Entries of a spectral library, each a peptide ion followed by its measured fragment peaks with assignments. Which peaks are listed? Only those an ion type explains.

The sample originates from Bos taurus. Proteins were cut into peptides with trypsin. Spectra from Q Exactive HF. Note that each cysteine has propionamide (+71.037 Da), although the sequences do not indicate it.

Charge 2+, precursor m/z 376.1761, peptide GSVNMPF
70.07 100 imm(P)
72.08 37 imm(V)
104.05 20 imm(M)
117.07 9 a2
120.08 45 imm(F)
166.09 16 y1
214.12 13 internal VN
226.12 13 b3-H2O
263.14 72 y2
358.17 9 b4
Confidence in the match: 95%

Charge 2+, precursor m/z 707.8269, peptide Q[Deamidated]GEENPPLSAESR
102.06 10 a1
169.06 8 b2-H2O
175.12 7 y1
187.07 5 b2
298.10 8 b3-H2O
316.11 6 b3
391.20 7 y3
428.73 44 y8++
445.15 7 b4
462.23 6 y4
542.18 7 b5-NH3
549.27 11 y5
759.40 32 y7
856.45 100 y8
970.49 14 y9
Confidence in the match: 98%

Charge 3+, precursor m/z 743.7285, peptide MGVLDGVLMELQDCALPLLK
183.15 11 internal LP-CO
187.14 14 y3++
189.07 16 b2
211.14 17 internal LP
242.15 11 internal LQ
242.19 6 y2-H2O
244.09 9 internal QD
245.13 7 internal LM
260.20 20 y2
261.09 12 internal ME
288.14 18 b3
324.23 11 internal LPL
357.17 9 internal LQD
361.12 7 internal DCA
385.21 8 internal GVLD
401.22 5 b4
470.33 100 y4
516.25 10 b5
527.29 7 y9-H2O++
583.42 23 y5
644.34 8 a7
654.33 5 b7-H2O
654.45 13 y6
672.34 22 b7
785.42 18 b8
828.50 19 y7
916.47 13 b9
943.53 43 y8
1045.51 14 b10
1054.57 9 y9-NH3
1071.59 20 y9
1184.67 9 y10
1444.74 6 y12
Confidence in the match: 99%